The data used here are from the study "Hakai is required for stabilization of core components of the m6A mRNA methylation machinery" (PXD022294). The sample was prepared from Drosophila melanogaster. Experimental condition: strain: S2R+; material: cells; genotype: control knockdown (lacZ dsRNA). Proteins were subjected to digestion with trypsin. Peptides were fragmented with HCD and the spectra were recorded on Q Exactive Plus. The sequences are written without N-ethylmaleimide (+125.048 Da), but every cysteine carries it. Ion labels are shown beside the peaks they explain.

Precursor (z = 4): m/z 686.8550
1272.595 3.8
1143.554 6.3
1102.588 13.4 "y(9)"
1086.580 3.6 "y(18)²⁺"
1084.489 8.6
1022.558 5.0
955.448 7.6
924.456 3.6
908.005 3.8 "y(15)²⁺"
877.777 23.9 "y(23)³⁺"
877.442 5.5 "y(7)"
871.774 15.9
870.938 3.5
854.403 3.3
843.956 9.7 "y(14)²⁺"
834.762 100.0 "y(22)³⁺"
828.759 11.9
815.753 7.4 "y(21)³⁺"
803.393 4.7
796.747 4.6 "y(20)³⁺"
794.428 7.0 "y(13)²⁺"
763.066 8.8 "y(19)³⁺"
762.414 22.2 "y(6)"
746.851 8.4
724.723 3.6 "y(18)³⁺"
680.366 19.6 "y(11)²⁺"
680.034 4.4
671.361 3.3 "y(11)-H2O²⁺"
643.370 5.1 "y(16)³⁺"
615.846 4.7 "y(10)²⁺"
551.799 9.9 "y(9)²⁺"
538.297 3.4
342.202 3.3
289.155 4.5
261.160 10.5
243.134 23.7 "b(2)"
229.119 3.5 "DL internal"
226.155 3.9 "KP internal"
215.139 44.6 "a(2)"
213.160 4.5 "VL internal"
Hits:
1) LEGGTDEDLKVLDEKPKDPVVYER 0.99
Monoisotopic mass: 2743.3916 Da | Precursor mass error: -0.3 ppm | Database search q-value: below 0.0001 | Order not shown by the fragments: E7-D8, L12-D13, P16-K17, P19-R24